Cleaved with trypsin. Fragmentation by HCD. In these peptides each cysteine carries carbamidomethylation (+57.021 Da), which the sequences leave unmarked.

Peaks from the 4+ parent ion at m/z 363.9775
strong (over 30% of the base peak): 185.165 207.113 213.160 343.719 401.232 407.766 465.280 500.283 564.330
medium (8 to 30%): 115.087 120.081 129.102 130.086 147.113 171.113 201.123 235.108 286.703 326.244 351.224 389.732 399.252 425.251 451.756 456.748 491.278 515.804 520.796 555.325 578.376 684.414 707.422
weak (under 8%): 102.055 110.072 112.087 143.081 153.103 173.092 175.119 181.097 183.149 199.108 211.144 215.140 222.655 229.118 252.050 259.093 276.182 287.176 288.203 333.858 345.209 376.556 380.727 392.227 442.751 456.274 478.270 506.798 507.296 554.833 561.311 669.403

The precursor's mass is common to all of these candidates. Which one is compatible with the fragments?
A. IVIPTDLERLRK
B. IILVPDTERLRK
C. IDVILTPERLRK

A: IVIPTDLERLRK.

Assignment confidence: 99%
Interpreted peaks: {"imm(E)": 102.055, "imm(R-NH3)": 112.087, "y1-H2O": 129.102, "y1-NH3": 130.086, "y1": 147.113, "int PT-CO": 171.113, "int PT-H2O": 181.097, "int IP-CO": 183.149, "a2": 185.165, "int PT": 199.108, "int DL-CO": 201.123, "int IP": 211.144, "b2": 213.160, "int DL": 229.118, "y4++": 286.703, "b3": 326.244, "y5++": 351.224, "y9+++": 376.556, "y6-NH3++": 399.252, "y6++": 407.766, "y7-H2O++": 456.274, "y7++": 465.280, "y8-H2O++": 506.798, "y8-H2O++ iso1": 507.296, "y8++": 515.804, "y9-H2O++": 555.325, "y9++": 564.330, "y5-NH3": 684.414}